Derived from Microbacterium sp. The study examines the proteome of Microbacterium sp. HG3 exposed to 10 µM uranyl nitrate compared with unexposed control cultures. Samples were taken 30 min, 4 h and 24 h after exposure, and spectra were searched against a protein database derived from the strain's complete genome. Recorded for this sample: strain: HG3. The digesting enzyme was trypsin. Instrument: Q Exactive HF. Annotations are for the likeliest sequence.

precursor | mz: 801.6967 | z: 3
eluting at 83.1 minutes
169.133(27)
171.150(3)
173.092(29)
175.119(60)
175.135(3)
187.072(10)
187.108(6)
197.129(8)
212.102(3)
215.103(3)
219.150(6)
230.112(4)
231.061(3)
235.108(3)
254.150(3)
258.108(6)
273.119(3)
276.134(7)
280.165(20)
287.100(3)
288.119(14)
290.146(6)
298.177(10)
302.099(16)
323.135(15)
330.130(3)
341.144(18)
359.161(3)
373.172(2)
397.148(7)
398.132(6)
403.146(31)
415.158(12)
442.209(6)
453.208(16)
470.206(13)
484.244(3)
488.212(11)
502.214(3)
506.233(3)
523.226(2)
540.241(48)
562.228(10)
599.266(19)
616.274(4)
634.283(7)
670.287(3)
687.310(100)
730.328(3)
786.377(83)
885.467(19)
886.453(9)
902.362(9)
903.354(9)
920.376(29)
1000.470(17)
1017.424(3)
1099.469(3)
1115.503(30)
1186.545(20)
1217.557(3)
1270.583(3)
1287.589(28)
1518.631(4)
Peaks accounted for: 175.119 (y1+ +R); 290.146 (y2+ +D); 453.208 (y3+ +Y); 540.241 (y4+ +S); 687.310 (y5+ +F); 786.377 (y6+ +V); 1000.470 (y8+ +DV); 1115.503 (y9+ +D); 1186.545 (y10+ +A); 1287.589 (y11+ +T); 187.072 (b2+ +EG); 258.108 (b3+ +A); 359.161 (b4+ +T); 634.283 (b6+ +FQ); 920.376 (b9+ +NGD); 1017.424 (b10+ +P); 1518.631 (b15+); 273.119 (y2-NH3+); 670.287 (y5-NH3+); 341.144 (b4-H2O+); 488.212 (b5-H2O+); 616.274 (b6-H2O+); 902.362 (b9-H2O+); 903.354 (b9-NH3+); 1099.469 (b11-NH3+); 1270.583 (b13-H2O+); 230.112 (a3+); 169.133 (int(PV-CO)); 173.092 (int(AT)); 187.108 (int(DV-CO)); 197.129 (int(PV)); 215.103 (int(DV)); 231.061 (int(DD)); 235.108 (int(FS)); 276.134 (int(FQ)); 280.165 (int(PVT-H2O)); 287.100 (int(NGD)); 288.119 (int(TAD)); 298.177 (int(PVT)); 302.099 (int(ADD)); 330.130 (int(DDV)); 403.146 (int(TADD)); 415.158 (int(QNGD)); 484.244 (int(PVTAD)); 599.266 (int(PVTADD))
Suggested sequence: EGATFQNGDPVTADDVVFSYDR
Reliability: 0.99
Runners-up: none
Mods: none; Chemical formula: C104H151N27O39; Precursor error: +0.8 ppm; Explained intensity: 86%; Backbone bonds with an ion: 17 of 21; Neutral mass: 2402.068 Da; Residues the ladder does not order: E1-G2, F5-Q6, N7-D9